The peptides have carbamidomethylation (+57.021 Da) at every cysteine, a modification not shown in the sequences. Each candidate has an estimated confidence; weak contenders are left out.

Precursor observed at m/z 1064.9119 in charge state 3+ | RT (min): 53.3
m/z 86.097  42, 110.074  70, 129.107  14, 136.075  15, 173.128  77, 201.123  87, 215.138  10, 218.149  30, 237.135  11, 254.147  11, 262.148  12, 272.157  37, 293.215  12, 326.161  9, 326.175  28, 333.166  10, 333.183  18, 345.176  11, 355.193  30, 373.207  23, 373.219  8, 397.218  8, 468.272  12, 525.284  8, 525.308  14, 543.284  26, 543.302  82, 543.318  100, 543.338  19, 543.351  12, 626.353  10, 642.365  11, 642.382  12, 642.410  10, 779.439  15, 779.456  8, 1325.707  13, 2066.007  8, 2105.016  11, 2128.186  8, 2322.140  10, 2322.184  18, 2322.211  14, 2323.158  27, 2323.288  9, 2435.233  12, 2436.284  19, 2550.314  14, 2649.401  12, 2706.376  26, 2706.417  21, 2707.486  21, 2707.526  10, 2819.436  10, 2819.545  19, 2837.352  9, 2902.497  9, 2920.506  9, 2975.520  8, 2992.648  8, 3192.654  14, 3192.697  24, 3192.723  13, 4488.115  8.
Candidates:
* SLATLGTLLGLADRVDVSASCSLLHVPLDAK (confidence 90%)
Modified residues: only the fixed ones; Calculated monoisotopic mass: 3191.7224 Da; Bond coverage: 11 of 30; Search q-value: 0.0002; Source protein: 5-methyltetrahydropteroyltriglutamate--homocysteine methyltransferase (metE, A0ABN8VG45); Location: 315-345; Order taken from the database: S1-L2, T7-L8, L9-L24, P27-L28, A30-K31
Interpreted peaks:
218.15  y2
333.18  y3
642.38  y6
779.44  y7
2436.28  y23
2707.49  y26
2992.65  y29
201.12  b2
272.16  b3
373.21  b4
543.32  b6
1325.71  b26^2+
254.15  b3-18
355.19  b4-18
525.31  b6-18
626.35  b7-18
173.13  a2
3192.72  precursor
215.14  int(TL)
237.14  int(HV)
345.18  int(VSAS)
86.10  imm(L/I)
110.07  imm(H)

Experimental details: The sample material stems from Streptomyces globisporus. Sample details: material: mycelium; setting: rhizosphere isolate of wild medicinal plants; medium: ISP-4 broth; time: 3 days growth; extract: intracellular proteins, tryptic digest. The peptides result from digestion with trypsin. Measurements were performed with TripleTOF 5600 as the instrument.